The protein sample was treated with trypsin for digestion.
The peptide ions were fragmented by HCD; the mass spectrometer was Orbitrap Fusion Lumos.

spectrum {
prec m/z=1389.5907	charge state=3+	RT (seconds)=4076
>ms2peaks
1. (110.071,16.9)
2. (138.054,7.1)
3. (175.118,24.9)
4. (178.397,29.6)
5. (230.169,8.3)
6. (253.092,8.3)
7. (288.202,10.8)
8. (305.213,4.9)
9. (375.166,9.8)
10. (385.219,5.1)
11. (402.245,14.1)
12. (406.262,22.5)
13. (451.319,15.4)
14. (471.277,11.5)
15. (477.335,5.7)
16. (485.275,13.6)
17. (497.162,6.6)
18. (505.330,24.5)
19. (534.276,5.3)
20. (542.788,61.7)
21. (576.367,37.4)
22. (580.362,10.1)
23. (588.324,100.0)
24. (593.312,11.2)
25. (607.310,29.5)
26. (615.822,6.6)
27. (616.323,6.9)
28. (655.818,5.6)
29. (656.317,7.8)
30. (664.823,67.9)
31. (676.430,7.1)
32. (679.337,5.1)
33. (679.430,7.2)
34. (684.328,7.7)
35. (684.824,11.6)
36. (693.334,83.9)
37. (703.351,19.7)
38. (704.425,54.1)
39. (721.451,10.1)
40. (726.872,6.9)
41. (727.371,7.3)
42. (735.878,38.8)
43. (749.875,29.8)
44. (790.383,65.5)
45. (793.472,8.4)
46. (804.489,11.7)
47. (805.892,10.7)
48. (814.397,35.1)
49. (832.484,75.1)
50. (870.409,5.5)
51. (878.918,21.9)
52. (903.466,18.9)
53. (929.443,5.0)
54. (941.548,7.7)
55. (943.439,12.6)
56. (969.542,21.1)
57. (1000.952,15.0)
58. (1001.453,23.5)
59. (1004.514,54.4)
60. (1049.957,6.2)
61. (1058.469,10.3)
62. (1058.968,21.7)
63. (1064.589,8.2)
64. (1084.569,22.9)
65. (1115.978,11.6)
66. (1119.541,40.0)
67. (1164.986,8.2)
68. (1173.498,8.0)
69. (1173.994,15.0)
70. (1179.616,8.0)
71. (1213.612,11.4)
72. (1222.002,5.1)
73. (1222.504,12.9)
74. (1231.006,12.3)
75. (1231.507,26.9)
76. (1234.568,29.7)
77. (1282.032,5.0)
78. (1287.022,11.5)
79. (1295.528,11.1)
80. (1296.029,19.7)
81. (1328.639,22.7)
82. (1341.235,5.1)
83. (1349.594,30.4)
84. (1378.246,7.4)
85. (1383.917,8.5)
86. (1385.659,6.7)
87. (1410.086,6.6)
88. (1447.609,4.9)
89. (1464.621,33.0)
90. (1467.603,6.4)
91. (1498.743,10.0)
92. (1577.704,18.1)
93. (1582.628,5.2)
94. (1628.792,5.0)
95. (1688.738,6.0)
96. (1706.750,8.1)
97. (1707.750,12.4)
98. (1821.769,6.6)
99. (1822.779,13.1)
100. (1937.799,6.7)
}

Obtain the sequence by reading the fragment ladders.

The precursor appears at m/z 1389.5907 with charge 3+; its neutral mass is 4165.750 Da.

The y series goes from the C-terminus, and its starting value is water plus a proton (19.018):
y1 175.118: +156.100 = R
y2 288.202: +113.084 = L/I
y3 402.245: +114.043 = N
y4 588.324: +186.079 = W
y5 703.351: +115.027 = D
y6 790.383: +87.032 = S
y7 903.466: +113.083 = L/I
y8 1004.514: +101.048 = T
y9 1119.541: +115.027 = D
y10 1234.568: +115.027 = D
y11 1349.594: +115.026 = D
y12 1464.621: +115.027 = D
y13 1577.704: +113.083 = L/I
y14 1706.750: +129.046 = E
y15 1821.769: +115.019 = D
Gap between the last y ion and the whole peptide (MH+): 2344.99 = residues not identified by this step

Reading the b ions from the N-terminus, with a proton (1.007) as the start:
b1 406.262: +405.255 = T with the terminal +304.21
b2 505.330: +99.068 = V
b3 576.367: +71.037 = A
b4 704.425: +128.058 = Q
b5 832.484: +128.059 = Q
b6 969.542: +137.058 = H
b7 1084.569: +115.027 = D
b8 1213.612: +129.043 = E
b9 1328.639: +115.027 = D
b10 1385.659: +57.020 = G
b11 1498.743: +113.084 = L/I

b 1498.743 plus y 1821.769 differs from the neutral mass plus two protons by 847.25 = residues not identified by this step

The steps fix [TMTpro]-TVAQQHDEDGL(847.25 Da)DELDDDDTLSDWNLR, where a mass stands for residues that they leave open. L stands for leucine or isoleucine, which have the same mass.

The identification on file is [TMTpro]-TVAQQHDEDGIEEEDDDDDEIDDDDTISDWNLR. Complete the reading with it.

EEEDDDD accounts for the 847.25 gap (calc. 847.236).
Whole peptide: calculated 4165.744 Da, measured 4165.750.

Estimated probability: 99%
Marked peaks:
y1	175.118
y2	288.202
y3	402.245
y4	588.324
y5	703.351
y6	790.383
y7	903.466
y8	1004.514
y9	1119.541
y10	1234.568
y11	1349.594
y12	1464.621
y13	1577.704
y14	1706.750
y15	1821.769
b1	406.262
b2	505.330
b3	576.367
b4	704.425
b5	832.484
b6	969.542
b6²⁺	485.275
b7	1084.569
b7²⁺	542.788
b8	1213.612
b8²⁺	607.310
b9	1328.639
b9²⁺	664.823
b10	1385.659
b10²⁺	693.334
b11	1498.743
b11²⁺	749.875
b12²⁺	814.397
b13²⁺	878.918
b14²⁺	943.439
b15²⁺	1000.952
b16²⁺	1058.469
b17²⁺	1115.978
b18²⁺	1173.498
b19²⁺	1231.006
b20²⁺	1295.528
y3-NH3	385.219
y14-H2O	1688.738
b7-NH3²⁺	534.276
b9-H2O²⁺	655.818
b10-H2O²⁺	684.328
b10-NH3²⁺	684.824
b13-NH3²⁺	870.409
b16-NH3²⁺	1049.957
b18-NH3²⁺	1164.986
b19-H2O²⁺	1222.002
b20-NH3²⁺	1287.022
a2	477.335
a4	676.430
a5	804.489
a6	941.548
precursor-NH3³⁺	1383.917
int(HD)	253.092
int(HDED)	497.162
imm. H	110.071
cleaved tag	305.213
b9-H2O²⁺ iso1	656.317
b15²⁺ iso1	1001.453
b16²⁺ iso1	1058.968
b18²⁺ iso1	1173.994
b19-H2O²⁺ iso1	1222.504
b19²⁺ iso1	1231.507
b20²⁺ iso1	1296.029
y14 iso1	1707.750
y15 iso1	1822.779